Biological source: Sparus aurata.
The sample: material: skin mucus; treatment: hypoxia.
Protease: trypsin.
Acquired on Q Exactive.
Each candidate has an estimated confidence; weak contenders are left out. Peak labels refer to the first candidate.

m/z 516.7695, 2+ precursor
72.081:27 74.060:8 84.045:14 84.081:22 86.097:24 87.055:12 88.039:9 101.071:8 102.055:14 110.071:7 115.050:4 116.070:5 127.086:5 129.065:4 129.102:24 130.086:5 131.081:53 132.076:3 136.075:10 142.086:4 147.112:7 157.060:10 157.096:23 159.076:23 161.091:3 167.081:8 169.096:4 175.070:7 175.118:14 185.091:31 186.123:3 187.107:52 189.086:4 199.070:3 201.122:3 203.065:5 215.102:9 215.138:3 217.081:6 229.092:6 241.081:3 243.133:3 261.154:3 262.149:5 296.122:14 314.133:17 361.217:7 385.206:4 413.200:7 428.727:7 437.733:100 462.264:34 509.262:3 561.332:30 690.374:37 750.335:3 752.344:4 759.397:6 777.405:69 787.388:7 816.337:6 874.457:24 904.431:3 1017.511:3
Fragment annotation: [(175.118, "y1"), (262.149, "y2"), (361.217, "y3"), (462.264, "y4"), (561.332, "y5"), (690.374, "y6"), (777.405, "y7"), (874.457, "y8"), (437.733, "y8²⁺"), (159.076, "b2"), (759.397, "y7-H2O"), (428.727, "y8-H2O²⁺"), (131.081, "a2"), (157.096, "int. PS-CO"), (167.081, "int. PS-H2O"), (169.096, "int. AP"), (185.091, "int. PS"), (187.107, "int. VS"), (189.086, "int. SE-CO"), (199.070, "int. SE-H2O"), (201.122, "int. VT"), (217.081, "int. SE"), (296.122, "int. PSE-H2O"), (314.133, "int. PSE"), (413.200, "int. PSEV"), (72.081, "Imm-V"), (74.060, "Imm-T"), (84.045, "Imm-E-H2O"), (102.055, "Imm-E")]
First choice: SAPSEVTVSR [very high]
Modifications: none | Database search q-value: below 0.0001 | Protein: Beta/gamma crystallin 'Greek key' domain-containing protein (A0A671WJC7) | Precursor neutral mass: 1031.524 Da | Stretches of unproven order: S1-A2